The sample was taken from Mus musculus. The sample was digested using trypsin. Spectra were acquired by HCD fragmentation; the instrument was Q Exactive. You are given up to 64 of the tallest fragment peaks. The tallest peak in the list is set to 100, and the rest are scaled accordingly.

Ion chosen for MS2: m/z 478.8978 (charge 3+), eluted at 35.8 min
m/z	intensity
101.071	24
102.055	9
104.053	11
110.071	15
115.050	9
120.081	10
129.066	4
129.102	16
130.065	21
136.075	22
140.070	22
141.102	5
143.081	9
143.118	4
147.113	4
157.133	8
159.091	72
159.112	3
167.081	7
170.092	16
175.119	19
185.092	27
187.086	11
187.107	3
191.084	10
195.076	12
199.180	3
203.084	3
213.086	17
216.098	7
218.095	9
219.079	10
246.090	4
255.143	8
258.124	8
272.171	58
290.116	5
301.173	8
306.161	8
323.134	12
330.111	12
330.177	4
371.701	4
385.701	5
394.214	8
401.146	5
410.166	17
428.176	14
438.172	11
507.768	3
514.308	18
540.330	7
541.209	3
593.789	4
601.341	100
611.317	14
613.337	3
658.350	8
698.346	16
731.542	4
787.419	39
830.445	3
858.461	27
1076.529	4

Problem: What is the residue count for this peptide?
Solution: 11 residues.

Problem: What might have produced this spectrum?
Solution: ETQSMAWSK[GG]PR
Estimated confidence: 99%

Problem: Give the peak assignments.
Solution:
  101.071 immonium Q
  102.055 a1
  104.053 immonium M
  159.091 immonium W
  175.119 y1
  191.084 int SM-28
  203.084 int MA
  213.086 b2-18
  216.098 int QS
  219.079 int SM
  255.143 y2-17
  258.124 int AW
  272.171 y2
  290.116 int SMA
  301.173 y4^2
  330.177 int SK[GG]
  385.701 y5-17^2
  394.214 y5^2
  428.176 b4-18
  514.308 y3
  593.789 y9-18^2
  601.341 y4
  787.419 y5
  858.461 y6
  1076.529 y8